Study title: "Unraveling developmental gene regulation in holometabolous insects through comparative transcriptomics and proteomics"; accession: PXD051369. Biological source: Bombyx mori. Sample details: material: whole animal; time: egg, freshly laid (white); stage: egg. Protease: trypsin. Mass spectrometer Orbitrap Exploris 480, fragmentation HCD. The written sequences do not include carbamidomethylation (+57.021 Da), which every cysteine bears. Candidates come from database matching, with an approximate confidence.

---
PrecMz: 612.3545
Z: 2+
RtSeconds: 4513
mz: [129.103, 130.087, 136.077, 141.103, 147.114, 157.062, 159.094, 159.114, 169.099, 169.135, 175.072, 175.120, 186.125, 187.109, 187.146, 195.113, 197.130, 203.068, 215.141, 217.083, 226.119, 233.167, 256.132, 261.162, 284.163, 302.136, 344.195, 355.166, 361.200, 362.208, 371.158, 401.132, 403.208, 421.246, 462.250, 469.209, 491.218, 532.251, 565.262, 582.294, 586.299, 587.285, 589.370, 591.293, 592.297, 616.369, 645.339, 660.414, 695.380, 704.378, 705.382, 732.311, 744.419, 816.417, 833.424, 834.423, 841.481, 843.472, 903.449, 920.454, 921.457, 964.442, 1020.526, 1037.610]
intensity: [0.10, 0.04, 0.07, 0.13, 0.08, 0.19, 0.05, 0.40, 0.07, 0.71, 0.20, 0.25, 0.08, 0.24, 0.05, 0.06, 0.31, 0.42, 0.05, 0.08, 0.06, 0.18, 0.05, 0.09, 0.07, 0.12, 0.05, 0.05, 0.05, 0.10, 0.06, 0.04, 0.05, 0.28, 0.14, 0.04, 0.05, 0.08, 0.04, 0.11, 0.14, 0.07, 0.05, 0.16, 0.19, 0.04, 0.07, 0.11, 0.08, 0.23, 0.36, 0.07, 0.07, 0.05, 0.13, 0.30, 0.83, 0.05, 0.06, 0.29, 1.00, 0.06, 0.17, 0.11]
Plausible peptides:
1. SVPVPQENLIK (99%)
Modified residues: none; Elemental formula: C55H94N14O17; Monoisotopic mass: 1222.6921 Da; Precursor neutral mass: 1222.694 Da; Termini: one end was not made by the enzyme
Matched peaks: 129.103 (y1-H2O), 130.087 (y1-NH3), 147.114 (y1), 159.114 (a2), 169.099 (b2-H2O), 187.109 (b2), 284.163 (b3), 355.166 (int PQE), 421.246 (y7^2), 469.209 (int PQEN), 582.294 (int PQENL), 616.369 (y5), 695.380 (int PQENLI), 744.419 (y6), 833.424 (b8-H2O), 841.481 (y7), 1037.610 (y9)